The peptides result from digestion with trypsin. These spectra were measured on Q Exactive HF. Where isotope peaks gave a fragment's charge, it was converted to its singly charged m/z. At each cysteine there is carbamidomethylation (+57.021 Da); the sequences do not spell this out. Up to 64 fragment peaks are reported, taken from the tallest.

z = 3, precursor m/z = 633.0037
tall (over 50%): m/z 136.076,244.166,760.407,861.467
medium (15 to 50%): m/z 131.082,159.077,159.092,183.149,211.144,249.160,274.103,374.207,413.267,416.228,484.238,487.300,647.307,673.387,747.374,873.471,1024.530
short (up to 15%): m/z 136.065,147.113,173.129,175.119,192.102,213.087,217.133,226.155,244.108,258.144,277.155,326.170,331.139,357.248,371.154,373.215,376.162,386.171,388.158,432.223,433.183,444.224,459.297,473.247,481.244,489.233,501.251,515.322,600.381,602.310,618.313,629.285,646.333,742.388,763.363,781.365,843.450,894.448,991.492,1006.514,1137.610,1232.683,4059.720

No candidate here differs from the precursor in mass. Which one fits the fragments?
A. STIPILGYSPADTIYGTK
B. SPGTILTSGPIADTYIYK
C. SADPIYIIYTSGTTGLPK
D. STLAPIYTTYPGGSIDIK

C

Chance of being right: 0.99
Peak identities: 131.082 = a2+ | 136.076 = imm(Y) | 147.113 = y1+ | 159.077 = b2+ | 183.149 = int(PI-CO) | 211.144 = int(PI) | 213.087 = int(DP) | 226.155 = y2-H2O+ | 244.166 = y2+ | 249.160 = y5-H2O++ | 274.103 = b3+ | 277.155 = int(IY) | 326.170 = int(DPI) | 357.248 = y3+ | 371.154 = b4+ | 374.207 = int(PIY) | 484.238 = b5+ | 489.233 = int(DPIY) | 515.322 = y5+ | 629.285 = b6-H2O+ | 647.307 = b6+ | 673.387 = y7+ | 843.450 = y9-H2O+ | 861.467 = y9+ | 873.471 = b8+ | 1006.514 = y10-H2O+ | 1024.530 = y10+ | 1137.610 = y11+ | 1232.683 = y12-H2O+